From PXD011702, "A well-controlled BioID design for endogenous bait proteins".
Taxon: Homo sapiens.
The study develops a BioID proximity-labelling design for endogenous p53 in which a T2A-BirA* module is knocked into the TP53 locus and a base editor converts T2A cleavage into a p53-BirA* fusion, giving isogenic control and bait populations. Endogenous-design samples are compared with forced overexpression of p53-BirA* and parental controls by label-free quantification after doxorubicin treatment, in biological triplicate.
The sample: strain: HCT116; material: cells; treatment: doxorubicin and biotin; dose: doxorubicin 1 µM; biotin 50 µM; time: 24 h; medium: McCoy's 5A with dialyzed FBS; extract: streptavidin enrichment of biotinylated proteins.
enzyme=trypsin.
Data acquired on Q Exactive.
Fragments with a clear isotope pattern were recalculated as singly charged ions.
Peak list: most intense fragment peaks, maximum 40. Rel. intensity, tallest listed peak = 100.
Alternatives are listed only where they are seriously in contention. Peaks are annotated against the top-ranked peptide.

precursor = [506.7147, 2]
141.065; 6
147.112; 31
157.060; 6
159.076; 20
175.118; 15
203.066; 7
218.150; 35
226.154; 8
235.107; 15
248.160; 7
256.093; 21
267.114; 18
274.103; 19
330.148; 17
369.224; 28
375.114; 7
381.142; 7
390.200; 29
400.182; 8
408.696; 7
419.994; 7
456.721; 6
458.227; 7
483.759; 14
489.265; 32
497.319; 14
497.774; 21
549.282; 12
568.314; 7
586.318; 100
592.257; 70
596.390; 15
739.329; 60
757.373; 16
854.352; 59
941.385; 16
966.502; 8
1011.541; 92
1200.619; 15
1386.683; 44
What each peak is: b2-H2O (141.065) | y1 (147.112) | b2 (159.076) | y2 (218.150) | b3-H2O (256.093) | b3 (274.103) | internal SDGD (375.114) | y4 (390.200) | y6 (592.257) | y7 (739.329) | y8 (854.352) | y9 (941.385)
Sequence: ASDFSDGDAK
Assignment confidence: 99%
Mods: none
Elemental formula: C41H61N11O19
Error: +0.3 ppm
Matched intensity: 40%
Bond coverage: 7 of 9
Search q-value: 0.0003
Termini: one end was not made by the enzyme